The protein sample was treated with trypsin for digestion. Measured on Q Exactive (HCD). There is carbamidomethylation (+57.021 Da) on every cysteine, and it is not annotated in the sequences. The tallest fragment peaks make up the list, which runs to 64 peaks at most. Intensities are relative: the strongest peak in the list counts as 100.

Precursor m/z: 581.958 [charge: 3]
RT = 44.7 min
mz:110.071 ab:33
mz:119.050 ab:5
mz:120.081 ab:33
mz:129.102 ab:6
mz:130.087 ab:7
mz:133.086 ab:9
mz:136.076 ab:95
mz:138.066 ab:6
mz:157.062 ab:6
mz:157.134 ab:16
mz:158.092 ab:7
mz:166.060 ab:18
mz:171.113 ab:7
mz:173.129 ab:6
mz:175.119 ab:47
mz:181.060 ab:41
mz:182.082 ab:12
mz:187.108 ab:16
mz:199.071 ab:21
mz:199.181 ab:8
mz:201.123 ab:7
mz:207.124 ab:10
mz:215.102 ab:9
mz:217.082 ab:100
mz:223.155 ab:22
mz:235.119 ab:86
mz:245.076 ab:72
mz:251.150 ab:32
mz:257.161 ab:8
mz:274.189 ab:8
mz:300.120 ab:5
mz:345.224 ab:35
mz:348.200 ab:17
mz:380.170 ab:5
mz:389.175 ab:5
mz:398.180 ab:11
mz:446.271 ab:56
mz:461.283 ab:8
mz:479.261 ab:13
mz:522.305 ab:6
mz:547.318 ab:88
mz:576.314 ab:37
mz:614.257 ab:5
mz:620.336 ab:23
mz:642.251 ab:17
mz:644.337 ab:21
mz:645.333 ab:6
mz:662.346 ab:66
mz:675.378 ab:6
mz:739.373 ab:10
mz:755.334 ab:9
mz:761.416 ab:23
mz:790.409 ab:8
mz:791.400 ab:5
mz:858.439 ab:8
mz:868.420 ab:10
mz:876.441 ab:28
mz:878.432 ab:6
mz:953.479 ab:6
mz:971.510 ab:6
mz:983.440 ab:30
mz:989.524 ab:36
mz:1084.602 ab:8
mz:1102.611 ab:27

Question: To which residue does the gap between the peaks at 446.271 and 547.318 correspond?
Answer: Measured gap 101.047 versus residue mass 101.048: a match to threonine (T).

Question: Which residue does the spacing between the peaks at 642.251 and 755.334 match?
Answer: Difference 113.083, in line with leucine or isoleucine (L/I) (residue mass 113.084).

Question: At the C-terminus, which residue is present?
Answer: R, arginine.

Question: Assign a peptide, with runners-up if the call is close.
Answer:
  DEYPHLLDVDTTAVR: very high

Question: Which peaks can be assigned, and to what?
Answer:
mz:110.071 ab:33 Imm-H
mz:119.050 ab:5 ?
mz:120.081 ab:33 ?
mz:129.102 ab:6 ?
mz:130.087 ab:7 ?
mz:133.086 ab:9 ?
mz:136.076 ab:95 Imm-Y
mz:138.066 ab:6 ?
mz:157.062 ab:6 ?
mz:157.134 ab:16 ?
mz:158.092 ab:7 y1-NH3
mz:166.060 ab:18 ?
mz:171.113 ab:7 internal AV
mz:173.129 ab:6 ?
mz:175.119 ab:47 y1
mz:181.060 ab:41 ?
mz:182.082 ab:12 ?
mz:187.108 ab:16 internal DV-CO
mz:199.071 ab:21 ?
mz:199.181 ab:8 ?
mz:201.123 ab:7 ?
mz:207.124 ab:10 internal PH-CO
mz:215.102 ab:9 internal DV
mz:217.082 ab:100 a2
mz:223.155 ab:22 internal HL-CO
mz:235.119 ab:86 internal PH
mz:245.076 ab:72 b2
mz:251.150 ab:32 internal HL
mz:257.161 ab:8 y2-NH3
mz:274.189 ab:8 y2
mz:300.120 ab:5 ?
mz:345.224 ab:35 y3
mz:348.200 ab:17 internal PHL
mz:380.170 ab:5 ?
mz:389.175 ab:5 ?
mz:398.180 ab:11 internal YPH
mz:446.271 ab:56 y4
mz:461.283 ab:8 internal PHLL
mz:479.261 ab:13 internal HLLD
mz:522.305 ab:6 ?
mz:547.318 ab:88 y5
mz:576.314 ab:37 internal PHLLD
mz:614.257 ab:5 a5
mz:620.336 ab:23 y11^2
mz:642.251 ab:17 b5
mz:644.337 ab:21 y6-H2O
mz:645.333 ab:6 ?
mz:662.346 ab:66 y6
mz:675.378 ab:6 internal PHLLDV
mz:739.373 ab:10 ?
mz:755.334 ab:9 b6
mz:761.416 ab:23 y7
mz:790.409 ab:8 ?
mz:791.400 ab:5 ?
mz:858.439 ab:8 ?
mz:868.420 ab:10 b7
mz:876.441 ab:28 y8
mz:878.432 ab:6 ?
mz:953.479 ab:6 ?
mz:971.510 ab:6 y9-H2O
mz:983.440 ab:30 b8
mz:989.524 ab:36 y9
mz:1084.602 ab:8 y10-H2O
mz:1102.611 ab:27 y10

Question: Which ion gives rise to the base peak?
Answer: m/z 217.082 is a2: the first 2 residues (DE), charge 1+, minus CO.

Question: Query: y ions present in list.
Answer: y1, y2, y3, y4, y5, y6, y7, y8, y9, y10 and y11.